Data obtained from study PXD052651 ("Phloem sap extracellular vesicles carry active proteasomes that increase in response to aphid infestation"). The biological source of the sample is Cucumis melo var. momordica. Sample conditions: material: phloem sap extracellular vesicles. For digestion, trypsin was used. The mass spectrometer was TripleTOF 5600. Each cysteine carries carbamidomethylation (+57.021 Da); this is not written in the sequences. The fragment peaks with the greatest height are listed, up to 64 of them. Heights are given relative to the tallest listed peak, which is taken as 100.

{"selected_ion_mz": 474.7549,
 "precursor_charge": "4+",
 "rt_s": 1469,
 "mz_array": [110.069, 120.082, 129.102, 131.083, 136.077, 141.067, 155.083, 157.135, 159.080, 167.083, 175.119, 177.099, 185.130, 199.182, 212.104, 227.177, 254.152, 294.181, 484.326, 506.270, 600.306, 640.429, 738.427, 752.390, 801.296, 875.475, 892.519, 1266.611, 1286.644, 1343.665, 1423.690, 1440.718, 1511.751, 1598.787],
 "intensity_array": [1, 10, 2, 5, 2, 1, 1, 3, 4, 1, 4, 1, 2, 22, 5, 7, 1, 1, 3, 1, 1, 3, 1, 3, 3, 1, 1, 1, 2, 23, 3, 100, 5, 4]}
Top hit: LLASAPGSCFHDRPIVR
Confidence in the match: confident, 99%
PTMs: only the fixed ones; Elemental formula: C83H134N26O23S; Precursor error: +3.6 ppm; Source protein: TolB protein-related isoform 1 (E5676_scaffold459G00020, A0A5A7URS2); Position in protein: 79-95; Species: Cucumis melo
Annotation: 175.119 -> y1, 484.326 -> y4, 640.429 -> y5, 892.519 -> y7, 600.306 -> y9^2, 1286.644 -> y10, 1343.665 -> y11, 1440.718 -> y12, 1511.751 -> y13, 1598.787 -> y14, 227.177 -> b2, 738.427 -> y6-17, 875.475 -> y7-17, 1423.690 -> y12-17, 199.182 -> a2, 155.083 -> internal-PG, 157.135 -> internal-LA-28, 185.130 -> internal-LA, 110.069 -> immonium H, 120.082 -> immonium F